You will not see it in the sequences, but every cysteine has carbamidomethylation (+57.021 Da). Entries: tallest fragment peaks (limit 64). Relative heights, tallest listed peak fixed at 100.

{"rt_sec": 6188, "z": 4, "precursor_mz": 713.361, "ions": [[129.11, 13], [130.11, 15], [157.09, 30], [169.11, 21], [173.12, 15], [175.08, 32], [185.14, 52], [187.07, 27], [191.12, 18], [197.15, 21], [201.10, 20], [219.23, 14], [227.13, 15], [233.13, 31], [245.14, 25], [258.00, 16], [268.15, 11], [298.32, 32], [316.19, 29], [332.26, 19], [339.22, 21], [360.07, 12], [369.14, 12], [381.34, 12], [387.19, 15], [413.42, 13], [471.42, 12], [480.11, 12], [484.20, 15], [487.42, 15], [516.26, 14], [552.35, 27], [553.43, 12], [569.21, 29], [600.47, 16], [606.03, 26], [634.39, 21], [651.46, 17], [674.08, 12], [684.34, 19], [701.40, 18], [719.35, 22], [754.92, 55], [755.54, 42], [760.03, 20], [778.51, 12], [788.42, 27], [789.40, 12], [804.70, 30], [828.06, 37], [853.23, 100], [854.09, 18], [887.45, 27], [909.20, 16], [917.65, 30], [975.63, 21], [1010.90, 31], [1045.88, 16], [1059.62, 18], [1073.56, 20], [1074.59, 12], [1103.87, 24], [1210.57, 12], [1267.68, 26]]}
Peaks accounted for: y1 (175.08), y4 (552.35), y5 (651.46), y6 (788.42), y7 (887.45), y8 (1073.56), y9 (1210.57), y10 (1267.68), y12++ (719.35), y13++ (754.92), y14++ (804.70), y15++ (853.23), y15+++ (569.21), y16++ (917.65), y18++ (1010.90), y20++ (1103.87), b2 (185.14), b3 (298.32), b5 (516.26), y1-H2O or a2 (157.09), y9++ or y16-H2O+++ (606.03), y10++ or y5-NH3 (634.39), y4 isotope (553.43), y6 isotope (789.40), y8 isotope (1074.59)
Potential peptides:
#1 LALFAEDAADEPVAAVGHWVHVYVDR	99%
Elemental formula: C131H192N34O38 | Theoretical neutral mass: 2849.4137 Da | Share of listed intensity explained: 50% | Cleavages seen: 18 of 25 | Protein: Thioesterase superfamily protein (MSMEG_0128, A0QNQ6) | Protein positions: 102-127 | Order not fixed by the main ion series: L1-A2, F4-A5, D7-A8, A9-D10, A15-V16, Y23-D25

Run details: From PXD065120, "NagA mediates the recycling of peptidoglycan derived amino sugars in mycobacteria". Source species: Mycolicibacterium smegmatis. The sample: material: whole cells; medium: Middlebrook 7H9; time: mid-exponential phase (OD600 0.8); genotype: wild type. The digesting enzyme was trypsin. Which instrument? Orbitrap Fusion. Low-resolution MS/MS; allow 0.5 m/z on fragment masses.